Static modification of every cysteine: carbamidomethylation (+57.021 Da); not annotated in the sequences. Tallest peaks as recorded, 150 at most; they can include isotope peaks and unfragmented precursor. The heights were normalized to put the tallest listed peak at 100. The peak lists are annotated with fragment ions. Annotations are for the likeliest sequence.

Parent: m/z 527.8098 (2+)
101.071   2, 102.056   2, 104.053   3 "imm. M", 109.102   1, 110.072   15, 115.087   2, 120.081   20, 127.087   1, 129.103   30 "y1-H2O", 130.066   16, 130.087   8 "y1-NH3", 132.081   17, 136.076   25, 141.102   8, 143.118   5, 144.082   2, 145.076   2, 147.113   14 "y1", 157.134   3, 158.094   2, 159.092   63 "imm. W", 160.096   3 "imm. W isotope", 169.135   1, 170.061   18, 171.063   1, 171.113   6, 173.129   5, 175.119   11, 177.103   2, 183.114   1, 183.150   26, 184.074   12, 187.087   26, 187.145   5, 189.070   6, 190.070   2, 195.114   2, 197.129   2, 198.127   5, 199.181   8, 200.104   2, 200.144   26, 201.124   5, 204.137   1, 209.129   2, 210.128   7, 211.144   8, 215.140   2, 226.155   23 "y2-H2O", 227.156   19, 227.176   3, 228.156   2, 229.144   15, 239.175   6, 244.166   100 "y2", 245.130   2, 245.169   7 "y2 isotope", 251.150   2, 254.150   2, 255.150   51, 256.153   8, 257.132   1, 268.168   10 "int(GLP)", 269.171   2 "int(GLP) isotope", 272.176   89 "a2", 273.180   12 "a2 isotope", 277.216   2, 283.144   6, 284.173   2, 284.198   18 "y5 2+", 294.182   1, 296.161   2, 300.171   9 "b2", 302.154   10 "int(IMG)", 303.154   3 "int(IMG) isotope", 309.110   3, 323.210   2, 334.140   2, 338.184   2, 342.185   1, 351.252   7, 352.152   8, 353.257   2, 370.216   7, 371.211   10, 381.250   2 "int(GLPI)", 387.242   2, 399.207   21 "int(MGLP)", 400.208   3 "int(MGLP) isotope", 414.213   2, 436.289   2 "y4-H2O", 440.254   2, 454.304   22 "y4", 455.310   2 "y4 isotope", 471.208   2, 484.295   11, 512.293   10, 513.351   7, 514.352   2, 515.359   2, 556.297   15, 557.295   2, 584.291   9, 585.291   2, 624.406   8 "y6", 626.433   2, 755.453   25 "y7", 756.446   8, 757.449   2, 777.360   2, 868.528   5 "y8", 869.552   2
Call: WIMGLPIPK (99%)
Molecular formula: C52H83N11O10S; Error: +0.5 ppm; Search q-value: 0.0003; Protein: Cytochrome c oxidase assembly protein COX20, mitochondrial (NCU04549, Q7RWE2); Measured neutral mass: 1053.605 Da; Order not fixed by the main ion series: P6-I7

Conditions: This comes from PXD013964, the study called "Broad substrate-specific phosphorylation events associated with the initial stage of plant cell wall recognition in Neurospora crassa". The analysed material came from Neurospora crassa. The sample: strain: FGSC 2489; genotype: wild type; medium: Vogel's salts, pre-grown on 2% sucrose; treatment: D-xylose; dose: 2 mM; time: 2 minute. Proteolysis was carried out with trypsin. Instrument: Q Exactive.